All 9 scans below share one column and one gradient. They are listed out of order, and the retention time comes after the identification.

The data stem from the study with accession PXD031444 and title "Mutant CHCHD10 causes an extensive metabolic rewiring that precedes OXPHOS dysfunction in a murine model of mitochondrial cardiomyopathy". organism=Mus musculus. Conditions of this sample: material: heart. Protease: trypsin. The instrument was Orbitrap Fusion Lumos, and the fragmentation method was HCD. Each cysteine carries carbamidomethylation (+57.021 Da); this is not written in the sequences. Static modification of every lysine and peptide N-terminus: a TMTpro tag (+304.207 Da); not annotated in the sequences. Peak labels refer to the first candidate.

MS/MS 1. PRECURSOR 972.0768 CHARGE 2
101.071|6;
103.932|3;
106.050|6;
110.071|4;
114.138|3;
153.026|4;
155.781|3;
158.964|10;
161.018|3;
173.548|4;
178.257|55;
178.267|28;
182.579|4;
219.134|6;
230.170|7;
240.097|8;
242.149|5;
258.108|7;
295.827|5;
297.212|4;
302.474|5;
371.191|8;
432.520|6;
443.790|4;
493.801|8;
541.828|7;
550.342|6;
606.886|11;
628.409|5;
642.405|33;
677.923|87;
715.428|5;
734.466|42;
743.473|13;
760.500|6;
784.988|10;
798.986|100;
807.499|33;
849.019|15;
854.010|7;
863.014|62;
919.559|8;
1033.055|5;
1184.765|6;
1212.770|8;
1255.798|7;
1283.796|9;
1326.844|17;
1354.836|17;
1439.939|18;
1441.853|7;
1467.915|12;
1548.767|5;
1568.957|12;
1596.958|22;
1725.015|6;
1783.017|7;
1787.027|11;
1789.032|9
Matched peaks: 101.071 (immonium Q), 106.050 (y1), 219.134 (y2), 240.097 (EQ-18 internal), 242.149 (QL internal), 258.108 (EQ internal), 371.191 (IEQ internal), 541.828 (b7-17^2+), 550.342 (b7^2+), 606.886 (b8^2+), 642.405 (b9^2+), 677.923 (b10^2+), 734.466 (b11^2+), 743.473 (b4-17), 760.500 (b4), 798.986 (b12^2+), 854.010 (b13-18^2+), 863.014 (b13^2+), 919.559 (b14^2+), 1184.765 (a8), 1212.770 (b8), 1255.798 (a9), 1283.796 (b9), 1326.844 (a10), 1354.836 (b10), 1467.915 (b11), 1596.958 (b12), 1725.015 (b13)
Peptide: SVLRPELLAAIEQLS (confidence 0.99)
Eluted at 110.0 min

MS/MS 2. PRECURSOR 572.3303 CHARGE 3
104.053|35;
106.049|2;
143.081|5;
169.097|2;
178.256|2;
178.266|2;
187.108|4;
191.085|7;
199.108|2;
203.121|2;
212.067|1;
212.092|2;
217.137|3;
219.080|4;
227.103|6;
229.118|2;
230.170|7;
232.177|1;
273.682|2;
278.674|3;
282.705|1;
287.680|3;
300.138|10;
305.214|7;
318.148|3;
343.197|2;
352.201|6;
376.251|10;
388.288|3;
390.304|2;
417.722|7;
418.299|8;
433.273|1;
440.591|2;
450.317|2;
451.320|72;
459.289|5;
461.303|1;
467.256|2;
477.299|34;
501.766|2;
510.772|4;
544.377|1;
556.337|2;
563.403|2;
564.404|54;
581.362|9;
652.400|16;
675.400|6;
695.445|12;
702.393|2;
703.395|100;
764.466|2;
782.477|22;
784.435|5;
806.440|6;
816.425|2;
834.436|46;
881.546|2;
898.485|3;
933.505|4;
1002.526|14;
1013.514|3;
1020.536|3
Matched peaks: 104.053 (immonium M), 169.097 (VS-18 internal), 187.108 (VS internal), 191.085 (SM-28 internal), 199.108 (TP internal), 219.080 (SM internal), 227.103 (PE internal), 282.705 (y2^2+), 300.138 (MVS-18 internal), 305.214 (intact tag), 318.148 (MVS internal), 376.251 (b1), 451.320 (y1), 459.289 (b2-18), 477.299 (b2), 556.337 (b3-18), 564.404 (y2), 675.400 (a4), 695.445 (y3), 703.395 (b4), 764.466 (y4-18), 782.477 (y4), 806.440 (a5), 816.425 (b5-18), 834.436 (b5), 881.546 (y5), 933.505 (b6), 1002.526 (b7-18), 1020.536 (b7)
Peptide: ATPEMVSMLK (confidence 0.99)
Eluted at 70.7 min

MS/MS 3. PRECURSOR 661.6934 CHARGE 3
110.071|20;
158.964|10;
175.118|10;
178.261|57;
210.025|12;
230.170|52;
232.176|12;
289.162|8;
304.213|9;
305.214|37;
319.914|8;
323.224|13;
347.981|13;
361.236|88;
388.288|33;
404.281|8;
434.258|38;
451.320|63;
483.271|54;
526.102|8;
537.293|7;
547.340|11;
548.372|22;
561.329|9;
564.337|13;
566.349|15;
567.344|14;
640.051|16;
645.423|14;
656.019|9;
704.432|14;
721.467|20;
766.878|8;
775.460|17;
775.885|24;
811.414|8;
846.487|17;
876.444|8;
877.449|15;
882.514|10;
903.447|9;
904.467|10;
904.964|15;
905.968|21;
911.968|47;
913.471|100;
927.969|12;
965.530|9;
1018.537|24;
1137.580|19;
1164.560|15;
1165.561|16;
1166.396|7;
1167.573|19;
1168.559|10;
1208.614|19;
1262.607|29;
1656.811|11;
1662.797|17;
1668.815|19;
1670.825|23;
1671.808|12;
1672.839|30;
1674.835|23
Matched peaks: 304.213 (y2^2+), 305.214 (intact tag), 361.236 (y3^2+), 434.258 (b1), 451.320 (y1), 483.271 (y5^2+), 547.340 (b2), 656.019 (precursor-17^3+), 704.432 (y3-17), 721.467 (y3), 766.878 (b11^2+), 775.460 (b4), 846.487 (b5), 965.530 (y5), 1018.537 (b7), 1137.580 (y7), 1208.614 (y8), 1262.607 (b9)
Peptide: ELDIAGDEDNRK (confidence 0.99)
Eluted at 39.2 min

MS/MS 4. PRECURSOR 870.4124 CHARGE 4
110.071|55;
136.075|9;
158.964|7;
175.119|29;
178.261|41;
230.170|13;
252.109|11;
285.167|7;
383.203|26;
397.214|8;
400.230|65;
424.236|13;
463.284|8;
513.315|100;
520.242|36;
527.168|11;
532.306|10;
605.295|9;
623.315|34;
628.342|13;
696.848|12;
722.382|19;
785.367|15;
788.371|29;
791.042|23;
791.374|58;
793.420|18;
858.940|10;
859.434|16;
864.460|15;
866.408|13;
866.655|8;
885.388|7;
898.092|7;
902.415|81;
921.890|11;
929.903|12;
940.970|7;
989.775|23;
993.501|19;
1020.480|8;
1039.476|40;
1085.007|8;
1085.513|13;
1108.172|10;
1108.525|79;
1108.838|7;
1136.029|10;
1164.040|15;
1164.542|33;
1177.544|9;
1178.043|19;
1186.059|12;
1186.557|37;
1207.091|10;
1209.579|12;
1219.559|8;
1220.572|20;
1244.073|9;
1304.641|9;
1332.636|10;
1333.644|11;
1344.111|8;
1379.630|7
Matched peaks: 110.071 (immonium H), 136.075 (immonium Y), 175.119 (y1), 252.109 (HN internal), 285.167 (y2-18), 383.203 (y3-17), 400.230 (y3), 463.284 (b2), 513.315 (y4), 520.242 (y8^2+), 527.168 (HNCD internal), 605.295 (y10^2+), 623.315 (b3), 628.342 (y5), 696.848 (b10^2+), 722.382 (b4), 788.371 (y6), 791.042 (y19^3+), 791.374 (y19^3+ isotope), 793.420 (b5), 858.940 (b13^2+), 864.460 (b6), 885.388 (y7-17), 902.415 (y7), 929.903 (y15-18^2+), 993.501 (b7), 1020.480 (b15^2+), 1039.476 (y8), 1085.007 (b16^2+), 1085.513 (b16^2+ isotope), 1108.525 (b8), 1164.040 (b18^2+), 1164.542 (b18^2+ isotope), 1177.544 (y19-17^2+), 1178.043 (y19-17^2+ isotope), 1186.059 (y19^2+), 1209.579 (y10), 1219.559 (b9-17), 1220.572 (b19^2+)
Peptide: GTCVAAEDQRPINYCETGLHNCDIPQR (confidence 0.99)
Eluted at 38.9 min

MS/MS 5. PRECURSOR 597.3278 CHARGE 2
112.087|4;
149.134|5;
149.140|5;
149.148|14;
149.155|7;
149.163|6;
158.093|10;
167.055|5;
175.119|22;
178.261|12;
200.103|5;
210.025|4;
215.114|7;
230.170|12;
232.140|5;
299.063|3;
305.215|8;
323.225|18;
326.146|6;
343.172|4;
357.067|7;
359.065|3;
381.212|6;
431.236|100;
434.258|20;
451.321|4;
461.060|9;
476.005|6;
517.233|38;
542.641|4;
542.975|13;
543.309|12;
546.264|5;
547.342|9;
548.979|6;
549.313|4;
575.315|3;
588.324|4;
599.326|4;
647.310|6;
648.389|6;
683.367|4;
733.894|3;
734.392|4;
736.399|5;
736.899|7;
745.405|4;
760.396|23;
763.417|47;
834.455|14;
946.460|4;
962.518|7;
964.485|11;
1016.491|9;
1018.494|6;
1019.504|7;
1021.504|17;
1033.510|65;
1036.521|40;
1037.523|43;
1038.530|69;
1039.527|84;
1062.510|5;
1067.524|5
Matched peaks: 112.087 (immonium R-17), 158.093 (y1-17), 175.119 (y1), 215.114 (y2-17), 232.140 (y2), 305.215 (intact tag), 343.172 (y3-17), 431.236 (y4), 434.258 (b1), 546.264 (y5), 547.342 (b2), 588.324 (precursor-18^2+), 647.310 (y6), 648.389 (b3), 745.405 (b4-18), 760.396 (y7), 763.417 (b4), 834.455 (b5), 962.518 (b6)
Peptide: ELTDAQGR (confidence 0.99)
Eluted at 17.9 min

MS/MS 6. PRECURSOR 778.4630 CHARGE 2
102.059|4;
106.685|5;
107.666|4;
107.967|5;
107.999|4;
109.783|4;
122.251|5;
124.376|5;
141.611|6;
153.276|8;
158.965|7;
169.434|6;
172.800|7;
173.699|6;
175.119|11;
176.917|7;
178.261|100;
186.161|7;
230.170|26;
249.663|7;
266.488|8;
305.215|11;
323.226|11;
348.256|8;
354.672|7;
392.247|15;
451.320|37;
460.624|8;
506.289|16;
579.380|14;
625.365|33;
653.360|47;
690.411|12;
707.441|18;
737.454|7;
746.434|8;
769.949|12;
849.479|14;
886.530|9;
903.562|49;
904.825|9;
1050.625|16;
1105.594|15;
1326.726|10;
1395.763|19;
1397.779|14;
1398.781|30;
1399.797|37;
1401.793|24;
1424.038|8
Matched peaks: 305.215 (intact tag), 392.247 (b1), 451.320 (y1), 506.289 (b2), 579.380 (y2), 625.365 (a3), 653.360 (b3), 690.411 (y3-17), 707.441 (y3), 769.949 (precursor-17^2+), 849.479 (b5), 886.530 (y5-17), 903.562 (y5), 1050.625 (y6), 1105.594 (b7)
Peptide: SNFPVQQK (confidence 0.99)
Eluted at 38.2 min

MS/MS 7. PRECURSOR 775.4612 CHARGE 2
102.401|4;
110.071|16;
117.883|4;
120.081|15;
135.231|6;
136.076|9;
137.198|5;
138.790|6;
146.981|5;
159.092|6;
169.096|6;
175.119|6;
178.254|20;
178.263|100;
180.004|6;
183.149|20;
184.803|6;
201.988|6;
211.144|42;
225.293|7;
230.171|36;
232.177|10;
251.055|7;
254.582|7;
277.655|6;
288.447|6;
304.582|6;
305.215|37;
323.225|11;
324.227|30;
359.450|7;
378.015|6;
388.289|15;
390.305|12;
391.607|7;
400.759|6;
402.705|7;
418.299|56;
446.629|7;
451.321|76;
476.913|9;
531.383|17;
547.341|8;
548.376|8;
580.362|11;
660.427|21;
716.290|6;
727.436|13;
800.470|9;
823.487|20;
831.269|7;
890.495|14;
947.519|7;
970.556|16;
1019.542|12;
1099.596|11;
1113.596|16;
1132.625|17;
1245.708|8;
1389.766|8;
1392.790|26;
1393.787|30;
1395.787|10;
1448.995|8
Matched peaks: 120.081 (immonium F), 136.076 (immonium Y), 305.215 (intact tag), 390.305 (a1), 418.299 (b1), 451.321 (y1), 531.383 (b2), 580.362 (y2), 660.427 (b3), 727.436 (y3), 823.487 (b4), 890.495 (y4), 970.556 (b5), 1019.542 (y5), 1099.596 (b6), 1132.625 (y6)
Peptide: IIEYFEK (confidence 0.99)
Eluted at 82.4 min

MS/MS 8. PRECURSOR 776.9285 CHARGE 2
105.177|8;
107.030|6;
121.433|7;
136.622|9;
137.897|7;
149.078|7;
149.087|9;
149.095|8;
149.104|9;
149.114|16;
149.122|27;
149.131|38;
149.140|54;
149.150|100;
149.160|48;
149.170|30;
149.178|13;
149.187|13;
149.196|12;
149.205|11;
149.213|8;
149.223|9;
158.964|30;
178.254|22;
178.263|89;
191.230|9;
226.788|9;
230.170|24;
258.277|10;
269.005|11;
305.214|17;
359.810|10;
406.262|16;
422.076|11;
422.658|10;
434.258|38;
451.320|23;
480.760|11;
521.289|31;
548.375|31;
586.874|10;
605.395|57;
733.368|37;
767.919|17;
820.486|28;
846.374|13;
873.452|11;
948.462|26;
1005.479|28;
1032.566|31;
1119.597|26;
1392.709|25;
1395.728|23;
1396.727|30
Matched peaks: 305.214 (intact tag), 406.262 (a1), 434.258 (b1), 451.320 (y1), 521.289 (b2), 548.375 (y2), 605.395 (y3), 733.368 (b4), 767.919 (precursor-18^2+), 820.486 (y5), 948.462 (b6), 1005.479 (b7), 1032.566 (y7), 1119.597 (y8)
Peptide: ESPDTNGPK (confidence 0.99)
Eluted at 19.1 min

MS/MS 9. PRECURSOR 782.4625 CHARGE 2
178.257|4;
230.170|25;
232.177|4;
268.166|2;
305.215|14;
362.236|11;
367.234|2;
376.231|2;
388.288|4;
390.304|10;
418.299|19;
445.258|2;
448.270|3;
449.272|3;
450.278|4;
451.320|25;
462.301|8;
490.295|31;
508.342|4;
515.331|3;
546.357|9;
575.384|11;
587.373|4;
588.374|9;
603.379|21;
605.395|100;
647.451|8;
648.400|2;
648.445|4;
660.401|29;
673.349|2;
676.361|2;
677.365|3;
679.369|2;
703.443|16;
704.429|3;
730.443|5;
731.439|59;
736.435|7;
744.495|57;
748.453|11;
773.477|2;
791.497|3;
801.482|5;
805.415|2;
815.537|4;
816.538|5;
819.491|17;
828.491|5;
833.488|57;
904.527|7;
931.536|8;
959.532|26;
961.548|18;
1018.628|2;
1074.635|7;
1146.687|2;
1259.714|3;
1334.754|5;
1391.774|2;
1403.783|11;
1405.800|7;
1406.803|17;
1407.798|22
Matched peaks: 305.215 (intact tag), 362.236 (b1), 451.320 (y1), 462.301 (a2), 490.295 (b2), 508.342 (y2), 575.384 (a3), 588.374 (y3-17), 603.379 (b3), 605.395 (y3), 660.401 (b4), 703.443 (a5), 731.439 (b5), 736.435 (y4), 828.491 (b6), 833.488 (y5), 904.527 (y6), 931.536 (a7), 959.532 (b7), 961.548 (y7), 1074.635 (y8)
Peptide: GQIGAPMPGK (confidence 0.99)
Probable second peptide in the scan: IQTTAPPVK, 2+, precursor 781.99. Ions: 546.357 (b2), 744.495 (y4), 748.453 (b4), 815.537 (y5), 819.491 (b5)
Eluted at 43.6 min